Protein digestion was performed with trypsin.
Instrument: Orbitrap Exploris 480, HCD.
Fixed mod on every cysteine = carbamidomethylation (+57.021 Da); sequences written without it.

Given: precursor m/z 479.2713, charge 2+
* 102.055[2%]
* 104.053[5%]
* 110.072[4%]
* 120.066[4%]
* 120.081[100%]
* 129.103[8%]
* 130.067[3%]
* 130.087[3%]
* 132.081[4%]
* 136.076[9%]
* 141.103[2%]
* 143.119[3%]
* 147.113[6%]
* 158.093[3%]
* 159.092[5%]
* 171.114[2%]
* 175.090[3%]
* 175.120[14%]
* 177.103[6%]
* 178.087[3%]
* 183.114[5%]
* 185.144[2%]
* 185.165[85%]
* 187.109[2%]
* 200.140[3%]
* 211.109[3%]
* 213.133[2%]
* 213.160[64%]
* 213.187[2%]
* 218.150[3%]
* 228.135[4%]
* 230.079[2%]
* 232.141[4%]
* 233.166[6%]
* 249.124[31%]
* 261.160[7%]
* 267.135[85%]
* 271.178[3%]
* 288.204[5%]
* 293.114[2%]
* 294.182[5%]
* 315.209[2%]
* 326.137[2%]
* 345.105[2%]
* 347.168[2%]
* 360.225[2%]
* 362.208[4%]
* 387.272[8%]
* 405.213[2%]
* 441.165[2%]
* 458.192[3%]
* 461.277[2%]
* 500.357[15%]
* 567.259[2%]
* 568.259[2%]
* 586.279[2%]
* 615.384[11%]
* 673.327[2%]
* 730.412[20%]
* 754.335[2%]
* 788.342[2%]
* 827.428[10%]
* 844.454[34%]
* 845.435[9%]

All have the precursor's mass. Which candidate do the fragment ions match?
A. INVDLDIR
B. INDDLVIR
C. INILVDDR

B, which is INDDLVIR.

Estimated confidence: 99%
Fragment annotation:
ion	m/z
y_1	175.120
y_2	288.204
y_3	387.272
y_4	500.357
y_5	615.384
y_6	730.412
y_7	844.454
b_2	228.135
b_4	458.192
y_1-NH3	158.093
y_2-NH3	271.178
y_7-NH3	827.428
b_2-NH3	211.109
b_3-NH3	326.137
b_4-NH3	441.165
a_2	200.140
internal NDD	345.105